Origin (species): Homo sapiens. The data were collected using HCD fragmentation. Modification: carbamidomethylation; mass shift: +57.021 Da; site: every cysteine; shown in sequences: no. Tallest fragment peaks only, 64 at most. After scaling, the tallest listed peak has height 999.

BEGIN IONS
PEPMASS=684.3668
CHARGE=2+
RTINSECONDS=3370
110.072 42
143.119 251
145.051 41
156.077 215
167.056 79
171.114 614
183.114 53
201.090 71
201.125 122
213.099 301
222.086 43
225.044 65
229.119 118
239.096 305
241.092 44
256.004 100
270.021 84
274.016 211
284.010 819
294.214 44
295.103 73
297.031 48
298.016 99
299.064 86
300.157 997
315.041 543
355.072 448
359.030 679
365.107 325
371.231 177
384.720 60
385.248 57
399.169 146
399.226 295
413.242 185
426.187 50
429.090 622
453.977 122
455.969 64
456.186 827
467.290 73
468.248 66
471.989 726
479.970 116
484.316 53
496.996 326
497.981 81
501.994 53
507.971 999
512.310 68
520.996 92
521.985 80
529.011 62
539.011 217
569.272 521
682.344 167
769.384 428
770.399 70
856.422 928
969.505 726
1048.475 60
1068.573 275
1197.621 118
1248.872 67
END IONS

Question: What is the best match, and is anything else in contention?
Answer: VAEVLSSLLGGEGH 99%

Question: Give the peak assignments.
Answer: 300.157 -> b3 | 856.422 -> y9 | 456.186 -> y5 | 969.505 -> y10 | 171.114 -> b2 | 569.272 -> y6 | 769.384 -> y8 | 213.099 -> y2 | 399.226 -> b4 | 1068.573 -> y11 | 143.119 -> a2 | 156.077 -> y1 | 413.242 -> int AEVL | 371.231 -> a4 | 201.125 -> int LS | 1197.621 -> y12 | 229.119 -> int EV | 201.090 -> int AE | 512.310 -> b5 | 484.316 -> a5 | 183.114 -> int LS-H2O | 110.072 -> H immonium

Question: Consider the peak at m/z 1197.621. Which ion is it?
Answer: The peak at m/z 1197.621 belongs to y12, i.e. the last 12 residues (EVLSSLLGGEGH), charge 1+.